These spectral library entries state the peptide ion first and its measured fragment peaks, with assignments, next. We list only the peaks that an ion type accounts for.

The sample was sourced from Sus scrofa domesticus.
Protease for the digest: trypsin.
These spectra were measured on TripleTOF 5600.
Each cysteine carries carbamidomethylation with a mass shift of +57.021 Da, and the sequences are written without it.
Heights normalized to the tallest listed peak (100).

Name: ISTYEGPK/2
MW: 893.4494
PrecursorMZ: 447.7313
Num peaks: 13
173.128 4 a2+
201.123 8 b2+
244.164 2 y2+
284.161 2 b3-H2O+
301.187 9 y3+
338.672 3 y6-H2O++
412.219 2 y4-H2O+
438.727 4 precursor-H2O++
593.290 9 y5+
676.327 1 y6-H2O+
694.341 59 y6+
763.361 4 y7-H2O+
781.372 100 y7+
Certainty: 0.99

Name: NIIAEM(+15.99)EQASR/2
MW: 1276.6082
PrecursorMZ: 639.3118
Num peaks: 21
200.139 36 a2+
228.134 42 b2+
262.151 3 y2+
333.190 5 y3+
341.218 14 b3+
412.263 2 b4+
461.242 6 y4+
525.752 16 y9++
541.296 3 b5+
582.295 2 y10++
590.286 10 y5+
737.327 12 y6+
802.369 8 y7-CH4SO+
848.367 3 y7-H2O+
866.370 28 y7+
873.404 34 y8-CH4SO+
919.402 3 y8-H2O+
937.404 97 y8+
986.489 31 y9-CH4SO+
1032.465 2 y9-H2O+
1050.489 100 y9+
Certainty: 0.99